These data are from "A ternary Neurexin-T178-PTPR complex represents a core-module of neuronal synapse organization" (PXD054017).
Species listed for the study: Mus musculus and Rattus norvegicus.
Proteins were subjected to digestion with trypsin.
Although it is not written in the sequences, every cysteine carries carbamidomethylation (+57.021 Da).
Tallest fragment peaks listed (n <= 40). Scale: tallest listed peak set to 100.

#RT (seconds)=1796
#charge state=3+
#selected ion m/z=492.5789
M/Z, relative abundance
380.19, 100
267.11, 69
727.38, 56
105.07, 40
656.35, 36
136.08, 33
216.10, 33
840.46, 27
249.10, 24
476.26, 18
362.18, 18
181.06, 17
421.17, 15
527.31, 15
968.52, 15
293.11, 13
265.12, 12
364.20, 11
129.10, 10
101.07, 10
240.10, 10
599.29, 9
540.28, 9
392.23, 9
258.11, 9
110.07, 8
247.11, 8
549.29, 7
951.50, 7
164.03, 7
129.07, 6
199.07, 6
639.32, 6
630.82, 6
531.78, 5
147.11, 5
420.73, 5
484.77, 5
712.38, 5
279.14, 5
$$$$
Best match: SQYEQLAE(-18.01)QNRK (confidence 0.45)
Ion assignments:
147.11  y1 +K
656.35  y5
727.38  y6 +A
364.20  y6 2+
840.46  y7 +L
420.73  y7 2+
968.52  y8 +Q
484.77  y8 2+
549.29  y9 2+ +E
630.82  y10 2+ +Y
216.10  b2 +SQ
129.10  y1-H2O
527.31  y4-H2O
639.32  y5-NH3
951.50  y8-NH3
476.26  y8-NH3 2+
540.28  y9-H2O 2+
199.07  b2-NH3
240.10  int E(-18.01)Q
258.11  int EQ
265.12  int YE-CO
293.11  int YE
421.17  int QYE
101.07  imm(Q)
136.08  imm(Y)